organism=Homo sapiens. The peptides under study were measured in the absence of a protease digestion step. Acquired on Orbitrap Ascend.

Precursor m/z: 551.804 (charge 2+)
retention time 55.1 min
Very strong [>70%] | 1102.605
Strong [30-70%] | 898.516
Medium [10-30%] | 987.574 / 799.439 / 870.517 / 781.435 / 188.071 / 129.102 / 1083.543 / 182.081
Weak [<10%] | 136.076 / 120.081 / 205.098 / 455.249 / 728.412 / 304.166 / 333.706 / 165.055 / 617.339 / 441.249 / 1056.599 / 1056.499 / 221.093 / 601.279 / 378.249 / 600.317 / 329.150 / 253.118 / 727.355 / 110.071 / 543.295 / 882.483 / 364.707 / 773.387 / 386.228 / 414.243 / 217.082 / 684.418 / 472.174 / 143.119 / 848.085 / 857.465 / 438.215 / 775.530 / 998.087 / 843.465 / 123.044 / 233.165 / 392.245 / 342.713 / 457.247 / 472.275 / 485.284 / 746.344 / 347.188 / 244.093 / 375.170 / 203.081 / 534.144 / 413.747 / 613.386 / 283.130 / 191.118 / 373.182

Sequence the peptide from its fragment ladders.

Precursor at m/z 551.804 and 2+, hence neutral mass 1101.593 Da.

y ions: C-terminus first, starting mass water plus a proton (19.018):
y1 205.098: +186.080 = W
y2 304.166: +99.068 = V
y(n) 617.339: +313.173 = an unresolved gap
y(n) 987.574: +370.235 = an unresolved gap
Last y ion to MH+: 115.03 = D

For the b series, read from the N-terminus and start from a proton (1.007):
b2 217.082: +216.075 = a gap that fits C + L/I, or D + T, or E + S (order open)
b3 373.182: +156.100 = R
b5 600.317: +227.135 = a gap that fits A + R, or L/I + N, or Q + V (order open)
b6 728.412: +128.095 = K
b7 799.439: +71.027 = A
b8 898.516: +99.077 = V
From the last b ion to the whole peptide (MH+, less water): 186.07 = W

The complement of y 987.574 lies 101.05 from b 217.082: T
The complement of y 617.339 lies 113.09 from b 373.182: L/I
The complement of y 617.339 lies 114.05 from b 600.317: N

The matched peptide is DTRLNKAVW, calculated mass 1101.593 Da. Telling L from I takes more than these masses.

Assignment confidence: 0.99
Fragment assignments: 205.098 is y1, 217.082 is b2, 304.166 is y2, 364.707 is b6++, 373.182 is b3, 441.249 is b8-NH3++, 485.284 is y8-H2O++, 543.295 is precursor-NH3++, 600.317 is b5, 617.339 is y5, 728.412 is b6, 781.435 is b7-H2O, 799.439 is b7, 870.517 is a8, 898.516 is b8, 987.574 is y8, 1102.605 is precursor